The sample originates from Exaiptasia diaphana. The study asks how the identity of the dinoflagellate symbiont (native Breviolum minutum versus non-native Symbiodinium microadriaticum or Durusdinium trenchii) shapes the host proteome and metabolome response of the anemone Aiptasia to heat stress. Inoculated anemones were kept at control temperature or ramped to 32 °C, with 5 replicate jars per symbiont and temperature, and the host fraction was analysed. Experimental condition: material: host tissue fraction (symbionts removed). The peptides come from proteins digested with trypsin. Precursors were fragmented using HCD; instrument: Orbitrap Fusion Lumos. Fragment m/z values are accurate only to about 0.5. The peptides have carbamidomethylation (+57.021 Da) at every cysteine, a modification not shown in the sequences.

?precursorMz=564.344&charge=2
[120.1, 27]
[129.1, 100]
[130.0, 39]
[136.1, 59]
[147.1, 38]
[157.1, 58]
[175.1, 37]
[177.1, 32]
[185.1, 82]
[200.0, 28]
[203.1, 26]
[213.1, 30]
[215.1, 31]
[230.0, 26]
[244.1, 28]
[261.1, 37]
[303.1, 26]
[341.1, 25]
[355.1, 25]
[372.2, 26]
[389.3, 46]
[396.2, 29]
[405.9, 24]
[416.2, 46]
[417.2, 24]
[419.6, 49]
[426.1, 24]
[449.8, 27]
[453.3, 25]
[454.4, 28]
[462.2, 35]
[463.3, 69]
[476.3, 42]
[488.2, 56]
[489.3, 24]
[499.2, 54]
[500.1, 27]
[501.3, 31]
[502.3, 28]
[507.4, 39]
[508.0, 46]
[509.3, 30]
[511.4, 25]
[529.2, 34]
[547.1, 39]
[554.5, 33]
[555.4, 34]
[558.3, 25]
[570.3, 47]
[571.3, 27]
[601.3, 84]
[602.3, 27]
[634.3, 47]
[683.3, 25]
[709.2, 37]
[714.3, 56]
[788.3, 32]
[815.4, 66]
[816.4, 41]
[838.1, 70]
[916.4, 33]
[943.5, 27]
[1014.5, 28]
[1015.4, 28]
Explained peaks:
129.1	y1-H2O
147.1	y1
157.1	a2
185.1	b2
244.1	y2-NH3
261.1	y2
372.2	y3-NH3
389.3	y3
396.2	b4-H2O
488.2	y4
489.3	y4 isotope
508.0	y9++
509.3	b5-H2O
555.4	prec-H2O++
601.3	y5
602.3	y5 isotope
714.3	y6
815.4	y7
816.4	y7 isotope
943.5	y8
1014.5	y9
Assignment: IAQTIIVQNK [secure]
Mods: none | Elemental formula: C50H90N14O15 | Theoretical neutral mass: 1126.6710 Da | Share of listed intensity explained: 39% | Backbone bonds with an ion: 9 of 9 | Precursor neutral mass: 1126.673 Da | Stretches of unproven order: none